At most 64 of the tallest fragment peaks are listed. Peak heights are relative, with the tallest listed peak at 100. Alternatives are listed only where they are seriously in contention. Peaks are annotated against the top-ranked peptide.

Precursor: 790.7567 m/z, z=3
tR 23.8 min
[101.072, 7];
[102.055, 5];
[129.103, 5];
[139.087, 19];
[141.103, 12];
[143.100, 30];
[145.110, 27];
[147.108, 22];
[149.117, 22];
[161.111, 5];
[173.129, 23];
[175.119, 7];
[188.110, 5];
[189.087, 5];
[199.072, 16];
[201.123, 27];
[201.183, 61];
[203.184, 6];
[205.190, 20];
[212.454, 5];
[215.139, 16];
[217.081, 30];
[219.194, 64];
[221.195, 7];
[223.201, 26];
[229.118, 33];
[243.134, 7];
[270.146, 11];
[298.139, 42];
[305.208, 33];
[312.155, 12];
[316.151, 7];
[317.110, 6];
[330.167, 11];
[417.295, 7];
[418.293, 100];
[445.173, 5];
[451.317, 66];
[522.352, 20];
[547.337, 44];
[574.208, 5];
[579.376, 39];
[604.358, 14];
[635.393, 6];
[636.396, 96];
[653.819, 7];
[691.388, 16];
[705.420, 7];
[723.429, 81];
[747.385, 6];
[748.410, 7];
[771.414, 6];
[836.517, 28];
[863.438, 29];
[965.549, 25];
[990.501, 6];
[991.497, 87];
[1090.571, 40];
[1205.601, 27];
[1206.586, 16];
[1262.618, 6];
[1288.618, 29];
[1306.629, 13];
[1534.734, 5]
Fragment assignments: 451.317 = y1 +K[iTRAQ8plex], 522.352 = y2 +A, 579.376 = y3 +G, 636.396 = y4 +G, 723.429 = y5 +S, 836.517 = y6 +L, 965.549 = y7 +E, 418.293 = b1 +[iTRAQ8plex]-I, 547.337 = b2 +E, 604.358 = b3 +G, 691.388 = b4 +S, 748.410 = b5 +G, 863.438 = b6 +D, 991.497 = b7 +Q, 1090.571 = b8 +V, 1205.601 = b9 +D, 1306.629 = b10 +T, 1534.734 = b12 +VE, 705.420 = y5-H2O, 1288.618 = b10-H2O, 173.129 = int(TV-CO), 189.087 = int(DT-CO), 199.072 = int(DT-H2O), 201.123 = int(TV), 215.139 = int(EL-CO), 217.081 = int(DT), 229.118 = int(VE), 243.134 = int(EL), 298.139 = int(VDT-H2O), 312.155 = int(TVE-H2O), 316.151 = int(VDT), 317.110 = int(GSGD), 330.167 = int(TVE), 101.072 = imm. Q, 102.055 = imm. E
Likeliest peptide: [iTRAQ8plex]-IEGSGDQVDTVELSGGAK[iTRAQ8plex]
Confidence: 0.99
Modifications: an iTRAQ 8-plex tag on the N-terminus and an iTRAQ 8-plex tag on K18; Monoisotopic mass: 2369.2536 Da; Bond coverage: 17 of 17; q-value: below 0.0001; Measured neutral mass: 2369.248 Da

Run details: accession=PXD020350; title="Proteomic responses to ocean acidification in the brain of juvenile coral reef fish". The sample was obtained from Acanthochromis polyacanthus. Recorded for this sample: material: whole brain; time: juvenile, 5 weeks old; extract: protein, tryptic peptides, SCX fractionated; mixed channels: control and elevated CO2 (short-term, long-term, inter-generational) for sensitive and tolerant parental phenotypes. Peptides were produced with trypsin as the protease. The mass spectrometer used for acquisition was Q Exactive HF.